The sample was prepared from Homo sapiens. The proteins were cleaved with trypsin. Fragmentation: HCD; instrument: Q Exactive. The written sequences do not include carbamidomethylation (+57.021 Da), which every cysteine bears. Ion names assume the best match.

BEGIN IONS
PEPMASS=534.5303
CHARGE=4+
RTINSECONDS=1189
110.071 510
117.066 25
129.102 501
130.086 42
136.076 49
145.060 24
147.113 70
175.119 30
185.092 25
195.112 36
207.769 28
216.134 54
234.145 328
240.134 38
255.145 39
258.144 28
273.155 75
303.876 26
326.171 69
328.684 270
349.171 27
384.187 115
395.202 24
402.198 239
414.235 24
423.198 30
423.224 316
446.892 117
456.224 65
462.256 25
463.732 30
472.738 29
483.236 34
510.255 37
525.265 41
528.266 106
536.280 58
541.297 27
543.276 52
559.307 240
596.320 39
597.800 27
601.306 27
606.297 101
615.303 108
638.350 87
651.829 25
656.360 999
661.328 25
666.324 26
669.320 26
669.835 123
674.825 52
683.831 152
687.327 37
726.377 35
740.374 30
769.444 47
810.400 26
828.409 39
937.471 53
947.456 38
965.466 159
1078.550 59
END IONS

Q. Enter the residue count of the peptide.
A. It has 20 residues.

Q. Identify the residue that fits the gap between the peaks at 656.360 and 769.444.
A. A gap of 113.084 fits leucine or isoleucine (L/I), residue mass 113.084.

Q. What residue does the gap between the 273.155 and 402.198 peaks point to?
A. It works out to 129.043, which fits glutamate (E) (residue mass 129.043).

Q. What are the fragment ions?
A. y1 at 147.113 | y2 at 234.145 | y3 at 349.171 | y4 at 462.256 | y5 at 559.307 | y6 at 656.360 | y6 2+ at 328.684 | y7 at 769.444 | y11 2+ at 596.320 | b2 at 145.060 | b3 at 273.155 | b4 at 402.198 | b7 at 687.327 | b9 2+ at 472.738 | b12 2+ at 615.303 | b13 2+ at 683.831 | b13 3+ at 456.224 | b14 2+ at 740.374 | y1-H2O at 129.102 | y1-NH3 at 130.086 | y2-H2O at 216.134 | y5-H2O at 541.297 | y6-H2O at 638.350 | b3-H2O at 255.145 | b4-H2O at 384.187 | b7-H2O at 669.320 | b9-H2O 2+ at 463.732 | b12-H2O 2+ at 606.297 | b13-H2O 2+ at 674.825 | a2 at 117.066 | int PS at 185.092 | int PP at 195.112 | int KE-H2O at 240.134 | int KE at 258.144 | int PLD at 326.171 | int PSTK at 414.235 | int PSTH at 423.198 | int PPLD at 423.224 | int PPLDS at 510.255 | int PSTHI at 536.280 | int PSTKE at 543.276 | immonium H at 110.071

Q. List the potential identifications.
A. GSKEPSTKEPSTHIPPLDSK (almost certain, 99%)